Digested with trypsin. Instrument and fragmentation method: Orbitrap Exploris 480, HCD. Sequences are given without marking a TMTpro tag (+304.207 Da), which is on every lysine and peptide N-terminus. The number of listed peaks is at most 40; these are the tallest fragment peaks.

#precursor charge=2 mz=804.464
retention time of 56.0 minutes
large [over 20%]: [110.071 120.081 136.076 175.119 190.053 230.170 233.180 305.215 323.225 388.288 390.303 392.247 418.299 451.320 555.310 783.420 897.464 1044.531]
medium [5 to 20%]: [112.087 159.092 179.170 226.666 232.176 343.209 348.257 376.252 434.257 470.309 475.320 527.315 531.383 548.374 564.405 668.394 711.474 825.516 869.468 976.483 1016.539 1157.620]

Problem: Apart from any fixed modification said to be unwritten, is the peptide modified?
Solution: No, none to report.

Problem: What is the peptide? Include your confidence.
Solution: SYLDNFIK
Estimated confidence: confident

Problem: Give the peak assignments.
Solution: 305.215 cleaved tag, 120.081 imm. F, 451.320 y1+, 136.076 imm. Y, 783.420 b4+, 392.247 b1+, 897.464 b5+, 555.310 b2+, 1044.531 b6+, 564.405 y2+, 825.516 y4+, 1016.539 a6+, 668.394 b3+, 527.315 y6++, 1157.620 b7+, 711.474 y3+, 869.468 a5+

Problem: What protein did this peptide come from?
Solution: Serine/threonine-protein kinase PAK 4 (PAK4, O96013), residues 319 to 326.

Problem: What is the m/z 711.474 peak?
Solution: Peak at m/z 711.474, assigned y3+: the last 3 residues (FIK), charge 1+.

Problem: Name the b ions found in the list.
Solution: b1, b2, b3, b4, b5, b6 and b7.

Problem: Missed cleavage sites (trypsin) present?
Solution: None.